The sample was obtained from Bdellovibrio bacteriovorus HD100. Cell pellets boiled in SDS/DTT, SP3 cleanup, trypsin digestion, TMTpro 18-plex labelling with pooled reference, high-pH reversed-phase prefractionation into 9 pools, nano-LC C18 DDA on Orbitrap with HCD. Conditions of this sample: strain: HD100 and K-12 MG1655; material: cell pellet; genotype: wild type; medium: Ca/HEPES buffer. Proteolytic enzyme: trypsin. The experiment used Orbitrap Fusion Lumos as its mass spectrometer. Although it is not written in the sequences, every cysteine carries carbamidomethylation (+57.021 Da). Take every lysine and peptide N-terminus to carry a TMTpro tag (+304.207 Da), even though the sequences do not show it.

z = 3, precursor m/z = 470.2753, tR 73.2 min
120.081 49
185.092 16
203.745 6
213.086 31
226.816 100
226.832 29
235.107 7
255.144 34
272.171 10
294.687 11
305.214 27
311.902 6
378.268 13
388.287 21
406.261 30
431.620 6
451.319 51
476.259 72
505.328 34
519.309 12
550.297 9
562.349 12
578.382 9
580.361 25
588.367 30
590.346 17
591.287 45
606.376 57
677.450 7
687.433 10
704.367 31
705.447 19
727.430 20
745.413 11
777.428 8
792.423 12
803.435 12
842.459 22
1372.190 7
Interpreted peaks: 272.171 (y2), 476.259 (y4), 591.287 (y5), 704.367 (y6), 803.435 (y7), 406.261 (b1), 505.328 (b2), 606.376 (b3), 705.447 (b4), 255.144 (y2-NH3), 588.367 (b3-H2O), 687.433 (b4-H2O), 378.268 (a1), 578.382 (a3), 677.450 (a4), 120.081 (immonium F), 305.214 (tag ion)
ID: TVTVLDGFPR, 99%
Molecular formula: C58[13C]7H106N14[15N]2O18
Intensity explained: 53%
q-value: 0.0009
Observed mass: 1407.804 Da